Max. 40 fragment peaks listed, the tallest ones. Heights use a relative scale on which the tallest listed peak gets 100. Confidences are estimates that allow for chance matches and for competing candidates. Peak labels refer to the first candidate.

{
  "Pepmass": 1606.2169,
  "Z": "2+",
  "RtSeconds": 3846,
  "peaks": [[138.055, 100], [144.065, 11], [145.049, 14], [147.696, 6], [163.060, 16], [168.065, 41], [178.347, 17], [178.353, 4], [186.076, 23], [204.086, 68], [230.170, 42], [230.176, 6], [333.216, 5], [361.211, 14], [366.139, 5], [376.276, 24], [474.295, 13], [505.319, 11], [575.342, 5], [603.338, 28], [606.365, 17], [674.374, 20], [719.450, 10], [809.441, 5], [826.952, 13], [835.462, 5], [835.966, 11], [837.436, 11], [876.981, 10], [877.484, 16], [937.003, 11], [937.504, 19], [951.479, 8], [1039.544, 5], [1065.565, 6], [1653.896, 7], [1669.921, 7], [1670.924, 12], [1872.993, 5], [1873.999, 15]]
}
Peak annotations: y1+ +K(tmt) = 376.276 | y2+ +E = 505.319 | y3+ +T = 606.365 | y4+ +L = 719.450 | b1+ +(tmt)-M = 361.211 | b2+ +L = 474.295 | b3+ +E = 603.338 | b4+ +A = 674.374 | b5+ +Y = 837.436 | b6+ +N = 951.479 | a1+ = 333.216 | a3+ = 575.342 | a5+ = 809.441 | oxonium HexNAc fragment = 138.055 | oxonium HexNAc fragment = 144.065 | oxonium HexNAc-2H2O = 168.065 | oxonium HexNAc-H2O = 186.076 | oxonium HexNAc = 204.086 | oxonium HexHexNAc = 366.139 | Y0++ = 835.462 | Y1++ = 937.003 | Y0+ = 1669.921 | Y1+ = 1872.993 | tag ion = 230.170 | Y1++ M+1 = 937.504 | Y0+ M+1 = 1670.924
Peptide matches:
* (tmt)-MLEAYNLTEK(tmt) plus an N-glycan near 1540 Da; its composition is open, taking the precursor as the M+1 isotope peak [fairly high, 90%]

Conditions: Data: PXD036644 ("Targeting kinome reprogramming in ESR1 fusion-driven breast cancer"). Organisms in this study: Homo sapiens and Mus musculus. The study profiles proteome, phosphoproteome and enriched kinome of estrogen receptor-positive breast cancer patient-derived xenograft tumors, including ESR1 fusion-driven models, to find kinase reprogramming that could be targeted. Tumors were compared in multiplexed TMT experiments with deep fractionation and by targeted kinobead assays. Recorded for this sample: material: patient-derived xenograft tumor; clinical group: ER-positive breast cancer; fraction: 04. Protein cleavage by trypsin. Instrument: LTQ Orbitrap (fragmentation by HCD).